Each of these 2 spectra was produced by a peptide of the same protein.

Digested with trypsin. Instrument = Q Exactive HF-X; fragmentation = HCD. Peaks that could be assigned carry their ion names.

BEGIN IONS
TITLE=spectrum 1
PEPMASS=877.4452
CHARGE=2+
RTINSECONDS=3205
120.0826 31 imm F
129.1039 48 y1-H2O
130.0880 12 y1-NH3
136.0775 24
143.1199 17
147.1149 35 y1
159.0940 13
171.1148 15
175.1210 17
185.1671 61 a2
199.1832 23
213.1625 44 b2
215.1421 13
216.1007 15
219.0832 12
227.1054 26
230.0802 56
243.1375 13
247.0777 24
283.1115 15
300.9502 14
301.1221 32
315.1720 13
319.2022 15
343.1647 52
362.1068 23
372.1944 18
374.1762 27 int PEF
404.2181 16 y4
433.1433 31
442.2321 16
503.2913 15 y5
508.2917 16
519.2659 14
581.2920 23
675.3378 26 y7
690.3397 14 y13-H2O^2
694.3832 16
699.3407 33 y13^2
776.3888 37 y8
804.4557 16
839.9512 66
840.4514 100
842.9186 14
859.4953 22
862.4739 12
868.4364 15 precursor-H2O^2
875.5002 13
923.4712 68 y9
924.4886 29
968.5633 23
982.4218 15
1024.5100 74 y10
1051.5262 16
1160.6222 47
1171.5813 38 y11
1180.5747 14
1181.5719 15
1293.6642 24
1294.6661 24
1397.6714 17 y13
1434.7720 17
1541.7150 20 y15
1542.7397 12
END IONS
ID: VLSGPEFTFTGDVDAAK (firm, 99%)

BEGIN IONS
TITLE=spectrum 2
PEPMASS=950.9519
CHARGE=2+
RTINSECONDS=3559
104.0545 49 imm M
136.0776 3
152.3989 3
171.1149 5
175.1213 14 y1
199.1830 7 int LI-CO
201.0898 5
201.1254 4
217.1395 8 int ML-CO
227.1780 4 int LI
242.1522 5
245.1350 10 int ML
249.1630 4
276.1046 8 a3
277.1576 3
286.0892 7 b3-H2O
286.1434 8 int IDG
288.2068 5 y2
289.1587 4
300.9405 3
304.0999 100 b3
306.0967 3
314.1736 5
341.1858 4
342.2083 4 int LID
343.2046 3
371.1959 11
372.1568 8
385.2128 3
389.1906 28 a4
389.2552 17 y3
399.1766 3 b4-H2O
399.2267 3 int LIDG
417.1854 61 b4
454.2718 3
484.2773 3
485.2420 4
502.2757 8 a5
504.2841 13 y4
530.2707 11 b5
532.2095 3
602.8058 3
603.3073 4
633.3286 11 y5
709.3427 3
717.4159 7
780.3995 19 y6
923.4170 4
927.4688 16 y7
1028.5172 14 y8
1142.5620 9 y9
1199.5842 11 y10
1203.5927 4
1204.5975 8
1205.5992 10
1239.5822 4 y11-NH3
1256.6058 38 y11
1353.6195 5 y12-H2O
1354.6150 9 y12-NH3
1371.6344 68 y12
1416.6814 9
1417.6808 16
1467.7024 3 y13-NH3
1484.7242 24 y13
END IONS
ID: GDMLIDGGNTFFEDTIR (firm, 99%)

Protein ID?
6-phosphogluconate dehydrogenase, decarboxylating (gndA, A0AB35FZZ9, Leuconostoc gelidum).

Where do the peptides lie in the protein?
GDMLIDGGNTFFEDTIR (94-110), VLSGPEFTFTGDVDAAK (305-321).

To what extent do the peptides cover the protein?
They cover 34 of 475 residues (7%).